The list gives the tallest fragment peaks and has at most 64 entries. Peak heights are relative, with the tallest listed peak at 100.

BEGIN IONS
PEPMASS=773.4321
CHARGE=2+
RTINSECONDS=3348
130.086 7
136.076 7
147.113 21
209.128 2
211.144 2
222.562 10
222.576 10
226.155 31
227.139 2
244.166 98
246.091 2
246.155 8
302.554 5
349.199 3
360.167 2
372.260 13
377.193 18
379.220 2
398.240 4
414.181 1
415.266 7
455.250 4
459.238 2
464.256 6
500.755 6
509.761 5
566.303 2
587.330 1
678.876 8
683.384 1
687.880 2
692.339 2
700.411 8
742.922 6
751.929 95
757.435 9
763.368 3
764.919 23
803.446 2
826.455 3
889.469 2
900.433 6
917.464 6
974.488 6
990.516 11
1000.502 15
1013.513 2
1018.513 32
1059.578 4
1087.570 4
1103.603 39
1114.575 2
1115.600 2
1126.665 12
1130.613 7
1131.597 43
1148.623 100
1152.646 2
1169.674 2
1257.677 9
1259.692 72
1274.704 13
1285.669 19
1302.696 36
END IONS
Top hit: YGRPLLGC(+57.02)TIK(+43.01)PK (confidence 90%)
Calculated monoisotopic mass: 1544.8497 Da; Precursor error: -0.0 ppm; Backbone bonds with an ion: 9 of 12; Order not fixed by the main ion series: Y1-R3, P4-L5
Fragment matches: y2 (244.17) | b10 (1131.60) | a10 (1103.60) | b11 (1302.70) | b9 (1018.51) | y2-H2O (226.16) | p-NH3++ (764.92) | y1 (147.11) | b11-NH3 (1285.67) | b3 (377.19) | b9-H2O (1000.50) | a11 (1274.70) | a9 (990.52) | b7 (757.44) | b6 (700.41) | y3 (415.27) | y1-NH3 (130.09) | imm(Y) (136.08) | b8-NH3 (900.43) | b8 (917.46) | b9-H2O++ (500.76) | b9++ (509.76) | y3-NH3 (398.24) | a3 (349.20) | y10-NH3 (1152.65) | b10++ (566.30) | b7++ (379.22) | y10 (1169.67) | b8++ (459.24) | int PL (211.14) | a8 (889.47) | b10-NH3 (1114.58) | b3-NH3 (360.17) | y2-NH3 (227.14) | b5 (587.33) | b6-NH3 (683.38)

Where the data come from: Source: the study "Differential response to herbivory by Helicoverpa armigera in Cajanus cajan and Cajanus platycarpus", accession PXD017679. Species of origin: Cajanus cajan. Leaf protein extraction, FASP digestion with trypsin, C18 stage-tip cleanup, LC-MS/MS on Q Exactive HF. The sample: material: leaf. Digestion protease: trypsin. Mass spectrometer used: Q Exactive HF.